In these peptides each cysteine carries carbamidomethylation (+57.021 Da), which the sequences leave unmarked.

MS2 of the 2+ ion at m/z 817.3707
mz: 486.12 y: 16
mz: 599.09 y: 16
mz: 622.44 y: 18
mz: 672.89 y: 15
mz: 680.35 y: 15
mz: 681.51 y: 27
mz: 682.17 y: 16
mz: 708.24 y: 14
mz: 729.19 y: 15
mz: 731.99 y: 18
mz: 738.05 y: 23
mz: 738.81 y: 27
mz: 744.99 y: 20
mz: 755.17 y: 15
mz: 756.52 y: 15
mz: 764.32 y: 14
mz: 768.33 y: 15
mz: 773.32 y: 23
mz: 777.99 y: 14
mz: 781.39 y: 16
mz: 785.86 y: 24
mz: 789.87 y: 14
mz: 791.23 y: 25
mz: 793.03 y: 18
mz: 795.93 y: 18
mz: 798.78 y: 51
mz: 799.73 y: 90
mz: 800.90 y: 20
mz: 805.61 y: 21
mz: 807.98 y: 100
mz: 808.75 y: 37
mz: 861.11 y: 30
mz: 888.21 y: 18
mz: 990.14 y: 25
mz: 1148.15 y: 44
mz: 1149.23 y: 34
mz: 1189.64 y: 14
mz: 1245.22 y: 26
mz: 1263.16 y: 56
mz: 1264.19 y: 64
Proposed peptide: GTLVDGTEFDSSYSR, firm
PTMs: none | Molecular formula: C69H104N18O28 | Error: +0.1 ppm | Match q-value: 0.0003 | From protein: peptidylprolyl isomerase (KP509_35G067700, A0A8T2QGH6) | Protein's organism: Ceratopteris richardii | Precursor neutral mass: 1632.727 Da
Fragment assignments: {"599.09": "y5", "861.11": "y7 +FD", "990.14": "y8 +E", "1148.15": "y10 +GT", "1263.16": "y11 +D", "681.51": "y12(2+) +V", "738.05": "y13(2+) +L", "486.12": "b5", "773.32": "b8 +GTE", "1245.22": "y11-H2O", "755.17": "b8-H2O", "807.98": "precursor-H2O(2+)", "1149.23": "y10 isotope"}

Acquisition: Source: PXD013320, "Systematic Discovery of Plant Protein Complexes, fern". Sampled organism(s): Ceratopteris richardii. The sample: run type: fraction series; material: frond extract; extract: native extract, size exclusion chromatography. The protein sample was treated with trypsin for digestion. Acquired on Orbitrap Fusion. MS2 resolution: low (0.5 m/z tolerance).